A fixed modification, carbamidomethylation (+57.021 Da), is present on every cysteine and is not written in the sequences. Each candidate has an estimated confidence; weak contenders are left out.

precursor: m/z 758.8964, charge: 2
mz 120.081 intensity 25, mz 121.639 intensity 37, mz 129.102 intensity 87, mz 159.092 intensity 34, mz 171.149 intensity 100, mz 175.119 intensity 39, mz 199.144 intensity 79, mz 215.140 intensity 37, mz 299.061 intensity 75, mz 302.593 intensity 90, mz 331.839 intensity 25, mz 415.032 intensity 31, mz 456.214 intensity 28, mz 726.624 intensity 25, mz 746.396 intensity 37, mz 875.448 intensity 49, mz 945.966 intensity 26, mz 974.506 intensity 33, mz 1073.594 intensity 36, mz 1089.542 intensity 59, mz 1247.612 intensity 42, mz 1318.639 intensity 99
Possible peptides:
#1 VVASADVELTVEER (secure)
Molecular formula: C64H109N17O25
Calculated mass: 1515.7781 Da
Error: +0.1 ppm
Explained intensity: 53%
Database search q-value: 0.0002
From protein: 14-3-3 domain-containing protein (ASPBRDRAFT_123840, A0A1L9UM95)
Protein positions: 28-41
Neutral mass: 1515.778 Da
Residues the ladder does not order: S4-A5, L9-E13
Marked peaks:
| m/z | ion |
|---|---|
| 175.119 | y1 |
| 746.396 | y6 |
| 875.448 | y7 |
| 974.506 | y8 |
| 1089.542 | y9 |
| 1247.612 | y11 |
| 1318.639 | y12 |
| 199.144 | b2 |
| 171.149 | a2 |
| 215.140 | int(LT) |

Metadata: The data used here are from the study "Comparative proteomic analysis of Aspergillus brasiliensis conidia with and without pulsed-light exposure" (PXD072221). Sample source (organism): Aspergillus brasiliensis CBS 101740. Recorded for this sample: strain: CBS 101740; material: conidia; treatment: untreated control; dose: 0 J/cm2. Cleavage enzyme: trypsin. Acquired on Q Exactive HF.